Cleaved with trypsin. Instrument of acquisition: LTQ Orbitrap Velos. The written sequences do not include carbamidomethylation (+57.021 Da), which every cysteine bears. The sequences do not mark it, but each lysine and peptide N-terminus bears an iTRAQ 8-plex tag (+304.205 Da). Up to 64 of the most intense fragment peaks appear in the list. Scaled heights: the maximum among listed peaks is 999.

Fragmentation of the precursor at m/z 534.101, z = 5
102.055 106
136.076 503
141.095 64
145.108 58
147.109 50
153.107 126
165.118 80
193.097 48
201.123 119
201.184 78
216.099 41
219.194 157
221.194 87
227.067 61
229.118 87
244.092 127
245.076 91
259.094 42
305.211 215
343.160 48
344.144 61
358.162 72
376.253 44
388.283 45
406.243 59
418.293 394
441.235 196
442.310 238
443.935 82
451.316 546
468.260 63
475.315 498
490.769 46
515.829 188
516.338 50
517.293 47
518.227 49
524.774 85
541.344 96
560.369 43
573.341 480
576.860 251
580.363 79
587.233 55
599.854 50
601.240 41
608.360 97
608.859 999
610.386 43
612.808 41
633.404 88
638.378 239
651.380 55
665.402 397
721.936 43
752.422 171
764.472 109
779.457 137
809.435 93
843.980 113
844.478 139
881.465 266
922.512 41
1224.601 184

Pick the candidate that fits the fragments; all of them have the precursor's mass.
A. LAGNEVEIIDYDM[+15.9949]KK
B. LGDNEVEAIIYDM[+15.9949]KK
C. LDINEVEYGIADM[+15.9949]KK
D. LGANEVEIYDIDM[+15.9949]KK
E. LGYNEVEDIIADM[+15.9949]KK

The answer is LGYNEVEDIIADM[+15.9949]KK, option E. Matched b and y ions by option: 5 for A, 6 for B, 10 for C, 6 for D and 17 for E.

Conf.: 99%
Labelled peaks: y1+ 451.316; y2++ 442.310; y3++ 515.829; y4++ 573.341; y5++ 608.859; y5+++ 406.243; y6++ 665.402; y6+++ 443.935; y7++ 721.936; y8++ 779.457; y9++ 843.980; b1+ 418.293; b2+ 475.315; b3+ 638.378; b4+ 752.422; b5+ 881.465; b8+ 1224.601; y4-CH4SO++ 541.344; y5-CH4SO++ 576.860; y5-H2O++ 599.854; y6-CH4SO++ 633.404; a3+ 610.386; int. EV-CO 201.123; int. NE-CO 216.099; int. ED-H2O 227.067; int. EV 229.118; int. NE 244.092; int. ED 245.076; int. NEV 343.160; int. VED 344.144; int. EVE 358.162; imm. E 102.055; imm. Y 136.076; whole tag 305.211; y9++ 13C 844.478